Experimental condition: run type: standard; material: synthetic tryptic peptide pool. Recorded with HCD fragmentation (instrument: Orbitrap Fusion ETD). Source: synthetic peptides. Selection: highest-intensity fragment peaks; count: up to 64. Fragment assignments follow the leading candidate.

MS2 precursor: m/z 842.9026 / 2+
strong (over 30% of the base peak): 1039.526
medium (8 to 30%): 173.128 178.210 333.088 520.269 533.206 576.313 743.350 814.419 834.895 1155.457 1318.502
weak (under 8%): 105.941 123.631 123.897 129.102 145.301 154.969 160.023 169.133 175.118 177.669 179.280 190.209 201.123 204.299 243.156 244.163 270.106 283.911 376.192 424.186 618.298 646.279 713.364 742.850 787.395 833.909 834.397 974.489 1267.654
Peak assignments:
  173.128 a2
  175.118 y1
  201.123 b2
  333.088 int GC(cam)D
  376.192 y3
  520.269 y9²⁺
  533.206 b5
  576.313 y5
  618.298 a6
  646.279 b6
  713.364 y6
  742.850 y13²⁺
  743.350 b7
  814.419 y7
  833.909 parent-H2O²⁺
  834.397 parent-NH3²⁺
  834.895 parent-NH3²⁺ M+1
  1039.526 y9
  1267.654 y11
Rank 1: SLGC(cam)DLPQTHSLSNR
Confidence: good, 90%
Close rivals: -
Error: -5.5 ppm | Order not fixed by the main ion series: S1-L2, G3-C4, S11-L12, S13-N14